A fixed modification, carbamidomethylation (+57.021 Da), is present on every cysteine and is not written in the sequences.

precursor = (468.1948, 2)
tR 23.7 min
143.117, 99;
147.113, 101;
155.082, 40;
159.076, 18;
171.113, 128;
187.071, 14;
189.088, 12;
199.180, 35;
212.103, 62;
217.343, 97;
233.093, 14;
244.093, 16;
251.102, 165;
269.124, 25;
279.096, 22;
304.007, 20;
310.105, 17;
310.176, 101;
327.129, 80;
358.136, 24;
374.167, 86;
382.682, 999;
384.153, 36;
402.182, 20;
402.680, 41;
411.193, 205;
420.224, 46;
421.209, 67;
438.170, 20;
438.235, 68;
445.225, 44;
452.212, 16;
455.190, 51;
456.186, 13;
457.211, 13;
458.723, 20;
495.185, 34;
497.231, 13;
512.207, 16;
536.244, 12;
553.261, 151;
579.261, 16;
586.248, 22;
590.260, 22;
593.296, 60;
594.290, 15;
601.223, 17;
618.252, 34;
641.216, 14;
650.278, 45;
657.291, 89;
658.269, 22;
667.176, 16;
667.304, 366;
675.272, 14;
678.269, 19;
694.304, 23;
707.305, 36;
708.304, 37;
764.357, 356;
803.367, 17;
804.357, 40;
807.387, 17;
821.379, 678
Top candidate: DYAEM(ox)YK - high
PTMs: oxidation on M5; Chemical formula: C41H58N8O15S; Precursor mass error: +0.9 ppm; Intensity explained: 11%; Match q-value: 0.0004; Species: Bos taurus; Observed mass: 934.375 Da
Annotation: 147.113 [y1], 310.176 [y2], 457.211 [y3], 586.248 [y4], 657.291 [y5], 279.096 [b2], 593.296 [y5-64], 251.102 [a2]
Likely also present: LGPNDQYK [z=2] - 171.113 [b2], 438.235 [y3], 497.231 [b5], 553.261 [y4], 667.304 [y5], 764.357 [y6], 821.379 [y7]

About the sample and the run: Taxon: Bos taurus. Sample conditions: material: hypothalamic arcuate nucleus. Proteolysis was carried out with trypsin. The mass spectrometer used was Q Exactive HF, with HCD as the fragmentation method.